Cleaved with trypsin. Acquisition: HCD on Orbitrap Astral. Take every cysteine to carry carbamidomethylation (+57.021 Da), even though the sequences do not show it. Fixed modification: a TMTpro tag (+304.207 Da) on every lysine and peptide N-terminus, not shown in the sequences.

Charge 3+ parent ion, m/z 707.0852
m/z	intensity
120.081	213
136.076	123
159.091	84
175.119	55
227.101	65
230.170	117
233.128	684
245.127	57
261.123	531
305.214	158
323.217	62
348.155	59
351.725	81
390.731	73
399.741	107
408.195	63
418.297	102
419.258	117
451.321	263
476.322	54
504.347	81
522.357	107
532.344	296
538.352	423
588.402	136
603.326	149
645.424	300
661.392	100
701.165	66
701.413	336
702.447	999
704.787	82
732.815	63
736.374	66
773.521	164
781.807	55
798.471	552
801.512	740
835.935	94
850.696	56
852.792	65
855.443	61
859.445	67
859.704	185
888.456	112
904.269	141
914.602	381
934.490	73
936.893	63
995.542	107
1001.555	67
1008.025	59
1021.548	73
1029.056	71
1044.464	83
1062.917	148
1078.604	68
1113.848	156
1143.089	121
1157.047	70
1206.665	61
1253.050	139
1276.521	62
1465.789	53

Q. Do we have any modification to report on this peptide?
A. Nope.

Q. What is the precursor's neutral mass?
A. 2118.234 Da, i.e. (m/z − 1.00728) × 3.

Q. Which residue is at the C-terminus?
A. It is lysine (K).

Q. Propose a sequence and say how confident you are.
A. NIIGVIPYFPYSK
Conf.: 99%

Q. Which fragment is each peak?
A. {"702.447": "b4+", "801.512": "b5+", "233.128": "int PY-CO", "798.471": "y4+", "261.123": "int PY", "538.352": "y2+", "914.602": "b6+", "701.413": "y3+", "645.424": "b3+", "532.344": "b2+", "451.321": "y1+", "120.081": "F immonium", "773.521": "a5+", "305.214": "cleaved tag", "603.326": "y7++", "136.076": "Y immonium", "419.258": "b1+", "399.741": "y4++", "504.347": "a2+", "390.731": "y4-H2O++", "408.195": "int PYF", "348.155": "int PYS", "245.127": "int FP"}

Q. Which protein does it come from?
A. Phosphoribosyl pyrophosphate synthase-associated protein 1 (PRPSAP1, Q14558), residues 91 to 103.

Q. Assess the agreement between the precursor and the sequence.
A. Error -1.7 ppm vs. calculated m/z 707.0864.